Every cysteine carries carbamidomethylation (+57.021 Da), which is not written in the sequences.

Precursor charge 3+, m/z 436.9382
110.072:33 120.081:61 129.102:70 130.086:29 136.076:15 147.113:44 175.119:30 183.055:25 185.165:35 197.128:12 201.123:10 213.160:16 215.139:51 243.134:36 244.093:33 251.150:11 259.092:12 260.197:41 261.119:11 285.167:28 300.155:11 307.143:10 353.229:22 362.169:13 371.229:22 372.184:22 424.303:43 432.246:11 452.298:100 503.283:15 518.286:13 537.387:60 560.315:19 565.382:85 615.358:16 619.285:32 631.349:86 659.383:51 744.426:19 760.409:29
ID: RPVVILGADQLK (prob. 0.99)
Chemical formula: C59H105N17O16
Calculated monoisotopic mass: 1307.7925 Da
Mass error: +0.2 ppm
Bonds covered: 6 of 11
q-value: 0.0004
Precursor neutral mass: 1307.793 Da
Order not fixed by the main ion series: R1-V3, L6-A8, D9-Q10
Assignments: y1 147.113, y2 260.197, y4 503.283, y7 744.426, b3 353.229, b4 452.298, b5 565.382, y1-18 129.102, y1-17 130.086, y3-17 371.229, a4 424.303, a5 537.387, internal GAD 244.093

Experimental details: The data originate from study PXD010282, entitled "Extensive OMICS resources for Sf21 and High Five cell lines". Species listed for the study: Spodoptera frugiperda and Trichoplusia ni. Sample conditions: strain: Sf21; material: cells; extract: tryptic peptides, high pH reversed-phase prefractionated; method: MaxQuant Andromeda peak list, HCD FTMS. The proteins underwent trypsin digestion. The peak lists were processed by MaxQuant, which moves fragments of known charge to their 1+ m/z.